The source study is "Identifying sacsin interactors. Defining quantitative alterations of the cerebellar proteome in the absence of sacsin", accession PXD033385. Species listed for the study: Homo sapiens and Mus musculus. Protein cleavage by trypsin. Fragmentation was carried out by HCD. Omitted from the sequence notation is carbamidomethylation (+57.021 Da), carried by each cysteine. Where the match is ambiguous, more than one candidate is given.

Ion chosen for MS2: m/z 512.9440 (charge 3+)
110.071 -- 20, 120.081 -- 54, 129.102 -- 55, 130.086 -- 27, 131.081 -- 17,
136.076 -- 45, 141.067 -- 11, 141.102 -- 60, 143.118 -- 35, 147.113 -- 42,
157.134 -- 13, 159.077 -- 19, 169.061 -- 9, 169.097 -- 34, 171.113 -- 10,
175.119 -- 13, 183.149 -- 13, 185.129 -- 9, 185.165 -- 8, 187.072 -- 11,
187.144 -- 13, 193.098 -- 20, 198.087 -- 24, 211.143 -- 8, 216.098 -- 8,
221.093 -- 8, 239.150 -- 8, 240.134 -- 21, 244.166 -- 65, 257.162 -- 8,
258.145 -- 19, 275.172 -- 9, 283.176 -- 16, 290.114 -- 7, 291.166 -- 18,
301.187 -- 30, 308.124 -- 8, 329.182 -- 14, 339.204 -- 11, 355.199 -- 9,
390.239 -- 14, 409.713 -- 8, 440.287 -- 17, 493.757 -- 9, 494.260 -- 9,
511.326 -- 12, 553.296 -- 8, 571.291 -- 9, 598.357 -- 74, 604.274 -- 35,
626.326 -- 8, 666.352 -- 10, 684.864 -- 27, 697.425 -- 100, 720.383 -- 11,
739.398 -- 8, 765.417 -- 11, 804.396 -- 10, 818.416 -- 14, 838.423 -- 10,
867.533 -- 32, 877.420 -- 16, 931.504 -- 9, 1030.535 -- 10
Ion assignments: y1 +K 147.113, y2 +Q 275.172, y5 +DIY 666.352, y6 +V 765.417, y8 +HQ 1030.535, y11++ +PLQ 684.864, y12++ +A 720.383, b2 +PA 169.097, b9++ 493.757, y1-H2O 129.102, y1-NH3 130.086, y2-H2O 257.162, y2-NH3 258.145, y9-NH3++ 571.291, a2 141.102, int(PLQ) 339.204, imm H 110.071, imm Y 136.076, b9++ isotope 494.260
Potential peptides:
* PAPLQHQVDIYQK: firm
Mods: none | Calculated monoisotopic mass: 1535.8096 Da | Mass error: +0.4 ppm | Backbone bonds with an ion: 8 of 12 | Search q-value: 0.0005 | Observed mass: 1535.810 Da | Peptide ends: one end was not made by the enzyme